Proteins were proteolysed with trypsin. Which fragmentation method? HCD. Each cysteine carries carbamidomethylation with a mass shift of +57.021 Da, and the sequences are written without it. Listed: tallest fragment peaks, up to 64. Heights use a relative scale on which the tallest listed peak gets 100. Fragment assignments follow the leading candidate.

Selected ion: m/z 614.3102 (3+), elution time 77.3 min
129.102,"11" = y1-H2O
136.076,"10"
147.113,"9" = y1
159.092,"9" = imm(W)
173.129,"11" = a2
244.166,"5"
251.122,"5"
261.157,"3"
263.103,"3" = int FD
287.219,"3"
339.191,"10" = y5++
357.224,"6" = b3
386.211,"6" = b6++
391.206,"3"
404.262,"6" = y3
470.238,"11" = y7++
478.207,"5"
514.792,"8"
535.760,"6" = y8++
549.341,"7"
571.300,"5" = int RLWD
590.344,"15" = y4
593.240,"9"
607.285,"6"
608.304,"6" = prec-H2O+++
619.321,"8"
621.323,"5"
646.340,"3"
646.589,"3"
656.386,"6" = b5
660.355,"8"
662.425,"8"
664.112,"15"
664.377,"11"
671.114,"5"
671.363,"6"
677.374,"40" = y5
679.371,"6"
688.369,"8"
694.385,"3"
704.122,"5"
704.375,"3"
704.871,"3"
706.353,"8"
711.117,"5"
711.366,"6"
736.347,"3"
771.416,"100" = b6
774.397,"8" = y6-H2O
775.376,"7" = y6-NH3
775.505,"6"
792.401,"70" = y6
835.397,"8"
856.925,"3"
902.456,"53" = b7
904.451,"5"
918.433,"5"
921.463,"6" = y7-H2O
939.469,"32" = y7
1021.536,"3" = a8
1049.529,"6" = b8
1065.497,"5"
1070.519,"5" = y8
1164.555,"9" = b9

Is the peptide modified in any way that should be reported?
Modifications to report: none.

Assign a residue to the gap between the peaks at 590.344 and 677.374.
The gap amounts to 87.030; the matching residue is serine (S) at residue mass 87.032.

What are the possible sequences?
TVRLWDMFDSWRTK [firm, 99%]
Likely co-fragmented peptide: GRESYIETELIFALAK, charge 3, m/z 614.00; its peaks: y5 549.341, y6 662.425, b6 706.353, y7 775.505, b7 835.397